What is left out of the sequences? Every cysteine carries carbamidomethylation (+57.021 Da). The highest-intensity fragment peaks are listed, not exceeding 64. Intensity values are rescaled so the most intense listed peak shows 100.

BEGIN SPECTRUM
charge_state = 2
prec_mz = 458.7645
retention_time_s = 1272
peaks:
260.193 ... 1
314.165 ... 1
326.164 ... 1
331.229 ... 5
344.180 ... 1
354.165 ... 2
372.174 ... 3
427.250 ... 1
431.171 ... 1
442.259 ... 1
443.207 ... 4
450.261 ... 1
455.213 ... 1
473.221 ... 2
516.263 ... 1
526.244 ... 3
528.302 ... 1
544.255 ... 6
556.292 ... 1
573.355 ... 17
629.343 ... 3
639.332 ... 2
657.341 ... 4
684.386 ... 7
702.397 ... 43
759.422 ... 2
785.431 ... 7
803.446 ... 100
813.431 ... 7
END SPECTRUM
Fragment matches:
y2 +LK	260.193
y3 +A	331.229
y5 +LE	573.355
y6 +E	702.397
y7 +T	803.446
b3 +ITE	344.180
b6 +LEA	657.341
y4-18	442.259
y6-18	684.386
y7-18	785.431
b3-18	326.164
b6-18	639.332
a6	629.343
precursor-17^2	450.261
internal-ELE-18	354.165
internal-ELE	372.174
internal-LEAL	427.250
internal-ELEA	443.207
internal-TELE	473.221
Rank 1: ITELEALK
Estimated confidence: very high, 99%
Modifications: none
Theoretical neutral mass: 915.5277 Da
Mass error: -14.4 ppm
Bonds covered: 5 of 7
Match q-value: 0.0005
Source protein: Uncharacterized protein (PDIGIT_LOCUS7175, A0A9W4UFV2)
Species: Periconia digitata
Stretches of unproven order: L4-E5, L7-K8

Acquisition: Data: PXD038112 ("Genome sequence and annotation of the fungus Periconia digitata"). The sample derives from Periconia digitata. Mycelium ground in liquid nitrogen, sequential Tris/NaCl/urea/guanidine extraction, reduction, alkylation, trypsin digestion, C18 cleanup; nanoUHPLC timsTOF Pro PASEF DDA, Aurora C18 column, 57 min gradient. Experimental condition: strain: Y3 (CNCM I-4278); material: mycelium. The proteins were cleaved with trypsin. Acquisition instrument: timsTOF Pro.